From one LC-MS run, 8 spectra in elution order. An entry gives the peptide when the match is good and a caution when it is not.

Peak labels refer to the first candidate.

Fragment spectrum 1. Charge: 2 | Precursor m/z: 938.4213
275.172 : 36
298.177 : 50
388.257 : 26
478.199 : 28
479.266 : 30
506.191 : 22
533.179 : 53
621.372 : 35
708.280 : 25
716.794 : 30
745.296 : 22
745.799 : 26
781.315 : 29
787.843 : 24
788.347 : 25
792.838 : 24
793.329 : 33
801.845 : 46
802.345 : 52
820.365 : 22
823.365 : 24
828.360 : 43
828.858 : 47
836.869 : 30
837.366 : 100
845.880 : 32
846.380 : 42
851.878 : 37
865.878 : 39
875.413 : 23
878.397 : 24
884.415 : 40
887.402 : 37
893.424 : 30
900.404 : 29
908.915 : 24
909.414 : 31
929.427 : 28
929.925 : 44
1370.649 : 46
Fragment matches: none made
Sequences that fit: no reliable match
Precursor neutral mass: 1874.828 Da

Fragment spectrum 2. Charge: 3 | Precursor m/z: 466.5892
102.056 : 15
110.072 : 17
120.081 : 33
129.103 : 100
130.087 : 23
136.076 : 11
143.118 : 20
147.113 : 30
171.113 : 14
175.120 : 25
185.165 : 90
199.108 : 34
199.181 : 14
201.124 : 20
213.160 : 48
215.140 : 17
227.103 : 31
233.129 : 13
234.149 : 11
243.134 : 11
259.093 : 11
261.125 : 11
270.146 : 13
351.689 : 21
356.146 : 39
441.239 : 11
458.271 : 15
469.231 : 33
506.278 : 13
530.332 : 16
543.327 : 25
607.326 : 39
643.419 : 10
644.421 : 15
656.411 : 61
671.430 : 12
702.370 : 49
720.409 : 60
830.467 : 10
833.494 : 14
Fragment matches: 102.06 (immonium E), 129.10 (y1-H2O), 130.09 (y1-NH3), 147.11 (y1), 199.11 (a2), 227.10 (b2), 234.15 (y2), 351.69 (y6(2+)), 356.15 (b3), 441.24 (a4), 469.23 (b4), 702.37 (y6), 830.47 (y7)
Sequences that fit:
- PEELVKPEELSK (prob. 99%)
Formula: C62H104N14O22
Monoisotopic mass: 1396.7450 Da
Protein: Pre-mRNA-processing factor 19 (PRPF19, Q9UMS4)
Precursor neutral mass: 1396.746 Da
Residues whose order the peaks leave open: P1-E2, P7-L10

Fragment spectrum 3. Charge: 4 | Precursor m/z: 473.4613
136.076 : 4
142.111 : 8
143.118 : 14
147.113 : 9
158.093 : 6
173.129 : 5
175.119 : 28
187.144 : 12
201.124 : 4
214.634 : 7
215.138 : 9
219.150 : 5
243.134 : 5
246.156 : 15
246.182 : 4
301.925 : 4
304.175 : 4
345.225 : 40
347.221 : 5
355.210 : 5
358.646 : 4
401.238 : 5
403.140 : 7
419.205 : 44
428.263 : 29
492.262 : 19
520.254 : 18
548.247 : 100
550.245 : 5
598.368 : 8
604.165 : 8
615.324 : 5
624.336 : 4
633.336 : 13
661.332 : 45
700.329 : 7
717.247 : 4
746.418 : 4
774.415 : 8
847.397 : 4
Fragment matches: none made
Sequences that fit: no confident match
Precursor neutral mass: 1889.816 Da

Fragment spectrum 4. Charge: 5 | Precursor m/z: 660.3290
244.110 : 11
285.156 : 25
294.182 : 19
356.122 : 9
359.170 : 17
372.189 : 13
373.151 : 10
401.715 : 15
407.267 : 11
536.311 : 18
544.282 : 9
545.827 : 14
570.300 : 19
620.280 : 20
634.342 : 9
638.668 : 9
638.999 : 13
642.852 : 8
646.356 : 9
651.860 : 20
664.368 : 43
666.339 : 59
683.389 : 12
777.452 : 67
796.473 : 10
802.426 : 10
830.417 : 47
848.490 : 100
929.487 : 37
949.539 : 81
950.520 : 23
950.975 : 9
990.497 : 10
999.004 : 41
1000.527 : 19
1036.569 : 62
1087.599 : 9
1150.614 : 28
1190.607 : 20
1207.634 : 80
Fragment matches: 359.17 (b7(2+)), 373.15 (internal WGE), 570.30 (y5), 620.28 (b6), 666.34 (y18(3+)), 683.39 (y6), 796.47 (y7), 802.43 (a8), 830.42 (b8), 929.49 (b9), 990.50 (y18-NH3(2+)), 999.00 (y18(2+)), 1087.60 (y9)
Sequences that fit:
- VD(-h2o)HQTGPIVWGEPGTNGQHAFYQLIHQGTK (prob. 30%)
- VDHQT(-h2o)GPIVWGEPGTNGQHAFYQLIHQGTK (prob. 10%)
These differ only in where the modification sits.
Precursor neutral mass: 3296.609 Da

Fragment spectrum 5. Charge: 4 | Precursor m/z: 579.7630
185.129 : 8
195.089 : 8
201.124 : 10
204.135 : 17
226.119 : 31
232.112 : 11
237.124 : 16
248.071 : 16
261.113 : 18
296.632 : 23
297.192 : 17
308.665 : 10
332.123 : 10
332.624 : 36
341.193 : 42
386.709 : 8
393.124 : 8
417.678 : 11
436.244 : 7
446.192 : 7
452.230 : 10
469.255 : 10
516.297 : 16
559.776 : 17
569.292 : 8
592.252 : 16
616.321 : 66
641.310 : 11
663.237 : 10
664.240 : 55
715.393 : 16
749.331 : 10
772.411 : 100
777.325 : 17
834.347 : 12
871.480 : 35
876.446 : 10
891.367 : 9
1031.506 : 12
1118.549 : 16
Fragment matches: 195.09 (internal HG), 204.14 (y2), 226.12 (b3), 248.07 (internal SC(cam)), 308.67 (y5(2+)), 341.19 (y3), 386.71 (y7(2+)), 436.24 (y8(2+)), 452.23 (y4-NH3), 469.26 (y4), 559.78 (y10(2+)), 616.32 (y5), 641.31 (y11(2+)), 663.24 (b7), 715.39 (y6), 772.41 (y7), 871.48 (y8), 1031.51 (y9), 1118.55 (y10)
Sequences that fit:
- GPAVGIDLGTTYSC(cam)VGVFQHGK with an iron(III) ion in place of three protons (+52.911 Da); the site is not settled (prob. 90%)
Protein: Heat shock cognate 71 kDa protein (HSPA8, P11142)
Precursor neutral mass: 2315.023 Da

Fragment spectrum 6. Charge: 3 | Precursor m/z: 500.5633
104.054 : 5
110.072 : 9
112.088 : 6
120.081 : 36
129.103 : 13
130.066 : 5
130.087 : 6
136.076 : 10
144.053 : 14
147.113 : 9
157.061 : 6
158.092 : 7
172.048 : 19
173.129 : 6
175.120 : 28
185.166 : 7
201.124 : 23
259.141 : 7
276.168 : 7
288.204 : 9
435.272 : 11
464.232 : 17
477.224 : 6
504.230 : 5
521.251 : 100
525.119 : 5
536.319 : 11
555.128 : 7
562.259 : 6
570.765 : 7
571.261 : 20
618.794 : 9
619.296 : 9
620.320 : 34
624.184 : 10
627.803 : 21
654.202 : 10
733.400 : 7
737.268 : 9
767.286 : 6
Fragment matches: 104.05 (immonium M), 112.09 (immonium R-NH3), 158.09 (y1-NH3), 175.12 (y1), 259.14 (y2-NH3), 276.17 (y2), 464.23 (y4), 504.23 (y5-NH3), 521.25 (y5), 555.13 (b5), 620.32 (y6), 654.20 (b6), 733.40 (y7), 767.29 (b7)
Sequences that fit:
- SDIGEVILVGGMTR with an iron(III) ion in place of three protons (+52.911 Da) (unlocalised) (prob. 90%)
Protein: Stress-70 protein, mitochondrial (HSPA9, P38646)
Precursor neutral mass: 1498.668 Da

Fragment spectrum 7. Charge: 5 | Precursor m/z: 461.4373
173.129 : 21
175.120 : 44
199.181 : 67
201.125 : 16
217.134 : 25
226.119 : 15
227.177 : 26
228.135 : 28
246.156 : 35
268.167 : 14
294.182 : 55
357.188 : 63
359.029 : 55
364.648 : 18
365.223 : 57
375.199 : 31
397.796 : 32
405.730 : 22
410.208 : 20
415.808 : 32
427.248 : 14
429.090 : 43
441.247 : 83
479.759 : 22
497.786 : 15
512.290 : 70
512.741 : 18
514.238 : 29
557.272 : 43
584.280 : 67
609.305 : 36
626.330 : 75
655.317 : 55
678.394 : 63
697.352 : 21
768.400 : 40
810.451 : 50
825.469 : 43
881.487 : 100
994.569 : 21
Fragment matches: 175.12 (y1), 199.18 (a2), 227.18 (b2), 246.16 (y2), 405.73 (b7(2+)), 441.25 (b8(2+)), 497.79 (b9(2+)), 512.74 (y9(2+)), 678.39 (b6-NH3), 810.45 (b7), 881.49 (b8), 994.57 (b9)
Sequences that fit:
- LLSRPQDALEGVVLSPSLEAR with an iron(III) ion in place of three protons (+52.911 Da) (unlocalised) (prob. 40%)
Precursor neutral mass: 2302.150 Da

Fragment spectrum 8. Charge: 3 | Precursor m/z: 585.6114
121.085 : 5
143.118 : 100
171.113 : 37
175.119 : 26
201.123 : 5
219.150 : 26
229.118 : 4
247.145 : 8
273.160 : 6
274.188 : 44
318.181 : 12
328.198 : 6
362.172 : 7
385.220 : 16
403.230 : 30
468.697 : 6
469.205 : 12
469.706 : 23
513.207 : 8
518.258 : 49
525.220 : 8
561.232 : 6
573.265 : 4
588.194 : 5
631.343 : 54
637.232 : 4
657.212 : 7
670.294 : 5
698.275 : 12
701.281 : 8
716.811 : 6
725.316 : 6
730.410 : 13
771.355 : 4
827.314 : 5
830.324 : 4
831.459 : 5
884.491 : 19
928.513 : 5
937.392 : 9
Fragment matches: 143.12 (a2), 171.11 (b2), 175.12 (y1), 201.12 (internal TV), 219.15 (internal VF-CO), 229.12 (internal ID), 247.15 (internal VF), 274.19 (y2), 318.18 (b3), 385.22 (y3-H2O), 403.23 (y3), 518.26 (y4), 631.34 (y5), 698.28 (b6), 730.41 (y6), 827.31 (b7), 831.46 (y7), 928.51 (y8)
Sequences that fit:
- AVFVDLEPTVIDEVR and an iron(III) ion in place of three protons (+52.911 Da), position not fixed by the fragments (prob. 90%)
Precursor neutral mass: 1753.812 Da

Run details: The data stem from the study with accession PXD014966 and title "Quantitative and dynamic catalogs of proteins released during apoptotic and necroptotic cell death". Species: Homo sapiens. Recorded for this sample: time: 3 h; method: label-free. Enzyme used for proteolysis: trypsin. The peptide ions were fragmented by HCD.